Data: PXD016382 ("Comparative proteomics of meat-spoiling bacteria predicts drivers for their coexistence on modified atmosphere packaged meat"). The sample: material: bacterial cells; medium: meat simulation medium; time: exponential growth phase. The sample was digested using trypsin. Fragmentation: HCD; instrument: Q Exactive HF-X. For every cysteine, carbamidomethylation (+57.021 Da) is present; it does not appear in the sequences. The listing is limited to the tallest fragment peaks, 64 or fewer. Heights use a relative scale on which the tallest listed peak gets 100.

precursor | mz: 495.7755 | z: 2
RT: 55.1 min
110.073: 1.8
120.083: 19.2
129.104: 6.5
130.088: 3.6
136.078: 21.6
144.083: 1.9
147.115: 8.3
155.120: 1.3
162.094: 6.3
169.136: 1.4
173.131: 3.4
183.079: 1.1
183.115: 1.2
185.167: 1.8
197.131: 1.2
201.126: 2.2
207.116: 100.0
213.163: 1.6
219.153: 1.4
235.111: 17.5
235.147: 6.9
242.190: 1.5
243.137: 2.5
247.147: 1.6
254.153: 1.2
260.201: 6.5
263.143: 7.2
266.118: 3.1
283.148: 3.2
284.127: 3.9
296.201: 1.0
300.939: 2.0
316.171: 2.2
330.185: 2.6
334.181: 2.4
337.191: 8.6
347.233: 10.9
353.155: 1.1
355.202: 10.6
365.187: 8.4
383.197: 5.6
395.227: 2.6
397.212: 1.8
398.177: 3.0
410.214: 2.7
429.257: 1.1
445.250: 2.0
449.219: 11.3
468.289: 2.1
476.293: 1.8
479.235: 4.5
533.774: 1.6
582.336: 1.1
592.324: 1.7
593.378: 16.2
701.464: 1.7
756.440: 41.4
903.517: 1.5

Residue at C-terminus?
Residue: lysine (K).

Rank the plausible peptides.
SFYVFSLK 0.95

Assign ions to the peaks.
ion	m/z
a2	207.116
y6	756.440
imm Y	136.078
imm F	120.083
b2	235.111
y5	593.378
y3	347.233
y1	147.115
internal-YV	263.143
internal-YV-CO	235.147
y1-H2O	129.104
y2	260.201
b4-H2O	479.235
y1-NH3	130.088
internal-SL-CO	173.131
b3	398.177
internal-FYV	410.214
internal-VFS	334.181
internal-VFS-H2O	316.171
internal-SL	201.126
y4-H2O	476.293
internal-VF	247.147
y7	903.517
y2-H2O	242.190
internal-VF-CO	219.153
internal-SL-H2O	183.115

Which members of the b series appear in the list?
b2 and b3.